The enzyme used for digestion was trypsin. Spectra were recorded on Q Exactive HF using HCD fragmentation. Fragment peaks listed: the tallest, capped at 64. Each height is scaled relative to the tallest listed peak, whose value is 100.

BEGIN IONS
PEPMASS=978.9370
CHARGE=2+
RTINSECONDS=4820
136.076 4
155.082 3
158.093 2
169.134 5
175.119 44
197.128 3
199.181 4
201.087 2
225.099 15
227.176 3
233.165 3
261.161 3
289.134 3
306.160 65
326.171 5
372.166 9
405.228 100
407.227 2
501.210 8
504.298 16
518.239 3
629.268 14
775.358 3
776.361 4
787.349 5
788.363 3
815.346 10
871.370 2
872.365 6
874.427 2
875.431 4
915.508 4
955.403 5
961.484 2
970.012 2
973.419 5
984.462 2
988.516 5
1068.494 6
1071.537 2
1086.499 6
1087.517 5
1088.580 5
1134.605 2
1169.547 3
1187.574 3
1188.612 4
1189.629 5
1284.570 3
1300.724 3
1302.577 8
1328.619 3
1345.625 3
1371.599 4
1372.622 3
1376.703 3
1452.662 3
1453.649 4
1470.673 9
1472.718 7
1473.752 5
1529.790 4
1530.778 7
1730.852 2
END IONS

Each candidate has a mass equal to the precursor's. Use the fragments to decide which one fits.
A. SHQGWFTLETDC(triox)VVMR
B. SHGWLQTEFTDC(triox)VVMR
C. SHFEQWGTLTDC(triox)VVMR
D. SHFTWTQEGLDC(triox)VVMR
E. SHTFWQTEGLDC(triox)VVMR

C, namely SHFEQWGTLTDC(triox)VVMR.

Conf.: 0.90
Assigned peaks: y3 = 405.228, y2 = 306.160, y1 = 175.119, y4 = 504.298, b2 = 225.099, b5 = 629.268, b6 = 815.346, b3 = 372.166, b4 = 501.210, b11 = 1302.577, b9 = 1086.499, b7 = 872.365, b9-H2O = 1068.494, b8 = 973.419, a6 = 787.349, b8-H2O = 955.403, y2-NH3 = 289.134, b11-H2O = 1284.570, b10-H2O = 1169.547, y7 = 871.370, y1-NH3 = 158.093